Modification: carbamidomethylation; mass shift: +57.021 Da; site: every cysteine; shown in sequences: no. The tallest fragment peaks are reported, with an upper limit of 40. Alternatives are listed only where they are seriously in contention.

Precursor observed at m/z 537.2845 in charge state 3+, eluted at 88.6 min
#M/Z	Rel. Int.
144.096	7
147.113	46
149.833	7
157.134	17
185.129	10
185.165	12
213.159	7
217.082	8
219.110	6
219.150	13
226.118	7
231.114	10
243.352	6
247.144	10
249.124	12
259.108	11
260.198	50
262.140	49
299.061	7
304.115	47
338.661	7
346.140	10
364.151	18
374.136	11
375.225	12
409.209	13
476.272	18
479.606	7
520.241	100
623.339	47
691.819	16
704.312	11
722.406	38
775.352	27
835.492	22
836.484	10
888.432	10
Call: GTHFNFAIVFTDLK
Probability correct: 99%
Lower-ranked matches: n/a
Modified residues: none
Theoretical neutral mass: 1608.8300 Da
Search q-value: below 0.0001
Precursor neutral mass: 1608.832 Da
Residues whose order the peaks leave open: G1-F6
Peak annotations:
  147.113 y1
  260.198 y2
  375.225 y3
  476.272 y4
  623.339 y5
  722.406 y6
  835.492 y7
  704.312 b6
  775.352 b7
  888.432 b8
  346.140 internal-FTD-H2O
  364.151 internal-FTD

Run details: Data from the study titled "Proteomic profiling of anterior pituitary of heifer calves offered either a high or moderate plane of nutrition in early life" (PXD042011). Sampled organism(s): Bos taurus. Digestion was done with trypsin. These are HCD spectra acquired on Q Exactive HF.